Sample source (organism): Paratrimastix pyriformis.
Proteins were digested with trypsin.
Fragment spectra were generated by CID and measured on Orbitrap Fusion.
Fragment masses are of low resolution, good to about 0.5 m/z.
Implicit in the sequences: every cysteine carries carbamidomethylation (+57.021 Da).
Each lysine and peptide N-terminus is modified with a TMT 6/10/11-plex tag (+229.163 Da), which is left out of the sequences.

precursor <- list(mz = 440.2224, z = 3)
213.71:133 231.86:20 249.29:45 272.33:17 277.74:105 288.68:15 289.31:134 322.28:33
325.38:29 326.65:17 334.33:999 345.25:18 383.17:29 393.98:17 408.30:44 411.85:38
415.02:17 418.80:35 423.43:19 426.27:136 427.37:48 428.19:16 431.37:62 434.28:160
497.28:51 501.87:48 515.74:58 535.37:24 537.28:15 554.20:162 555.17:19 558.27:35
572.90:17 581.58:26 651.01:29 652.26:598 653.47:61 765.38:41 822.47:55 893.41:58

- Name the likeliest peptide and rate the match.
  #1 FCDLGAHGGR (confident, 99%)

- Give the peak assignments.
  213.71 y(4)^2, 249.29 y(5)^2, 277.74 y(6)^2, 289.31 y(3), 334.33 y(7)^2, 408.30 y(4)-18, 411.85 b(5)^2, 426.27 y(4), 427.37 y(4)+i, 434.28 precursor-18^3, 497.28 y(5), 515.74 b(7)^2, 535.37 b(8)-18^2, 554.20 y(6), 555.17 y(6)+i, 652.26 b(3), 765.38 b(4), 822.47 b(5), 893.41 b(6)